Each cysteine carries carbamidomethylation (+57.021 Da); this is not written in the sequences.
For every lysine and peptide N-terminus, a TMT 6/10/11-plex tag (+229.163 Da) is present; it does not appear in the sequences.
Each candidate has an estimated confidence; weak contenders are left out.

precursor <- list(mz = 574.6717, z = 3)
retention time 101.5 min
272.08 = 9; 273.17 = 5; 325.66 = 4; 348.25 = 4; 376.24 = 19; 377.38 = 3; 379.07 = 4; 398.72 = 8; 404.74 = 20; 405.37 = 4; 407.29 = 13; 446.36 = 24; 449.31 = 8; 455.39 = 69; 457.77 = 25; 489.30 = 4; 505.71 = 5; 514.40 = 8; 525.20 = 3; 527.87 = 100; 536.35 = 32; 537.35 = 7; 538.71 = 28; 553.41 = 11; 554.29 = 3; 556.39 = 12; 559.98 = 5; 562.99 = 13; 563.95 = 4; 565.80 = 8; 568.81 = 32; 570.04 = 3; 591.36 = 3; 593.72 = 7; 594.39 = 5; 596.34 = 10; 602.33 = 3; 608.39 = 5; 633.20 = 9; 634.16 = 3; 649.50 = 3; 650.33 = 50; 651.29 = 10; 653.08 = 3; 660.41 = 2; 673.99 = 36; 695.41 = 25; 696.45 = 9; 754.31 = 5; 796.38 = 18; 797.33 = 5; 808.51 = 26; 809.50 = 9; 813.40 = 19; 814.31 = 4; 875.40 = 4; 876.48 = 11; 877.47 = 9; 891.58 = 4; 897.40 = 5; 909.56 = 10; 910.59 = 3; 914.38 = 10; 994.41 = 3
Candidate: VAPVVITYNCK - 0.99
Formula: C73[13C]8H134N16[15N]2O20S; Theoretical neutral mass: 1720.9952 Da; Bonds covered: 7 of 10; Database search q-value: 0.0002; Protein match: Paladin (PALD1, Q9ULE6); Residues: 56-66; Species: Homo sapiens; Neutral mass: 1720.993 Da; Residues the ladder does not order: V1-V4
Assigned peaks: 325.66: y3^2, 348.25: b5^2, 376.24: y1, 377.38: y1 isotope, 404.74: b6^2, 407.29: y4^2, 446.36: b7-H2O^2, 455.39: b7^2, 457.77: y5^2, 514.40: y6^2, 527.87: b8-H2O^2, 536.35: y2, 537.35: y2 isotope, 568.81: prec-H2O^3, 596.34: b4, 633.20: y3-NH3, 634.16: y3-NH3 isotope, 650.33: y3, 651.29: y3 isotope, 673.99: b10^2, 695.41: b5, 696.45: b5 isotope, 796.38: y4-NH3, 797.33: y4-NH3 isotope, 808.51: b6, 809.50: b6 isotope, 813.40: y4, 814.31: y4 isotope, 891.58: b7-H2O, 897.40: y5-NH3, 909.56: b7, 910.59: b7 isotope, 914.38: y5

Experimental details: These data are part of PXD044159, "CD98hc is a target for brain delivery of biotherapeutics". Sample from Homo sapiens. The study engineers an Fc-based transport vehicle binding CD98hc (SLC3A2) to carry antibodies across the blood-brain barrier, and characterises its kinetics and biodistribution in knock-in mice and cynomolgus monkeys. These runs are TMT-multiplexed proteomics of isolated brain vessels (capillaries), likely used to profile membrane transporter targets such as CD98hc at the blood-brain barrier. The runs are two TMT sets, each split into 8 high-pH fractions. Proteolysis: trypsin. Data were collected with CID fragmentation on Orbitrap Fusion. MS2 resolution: low (0.5 m/z tolerance).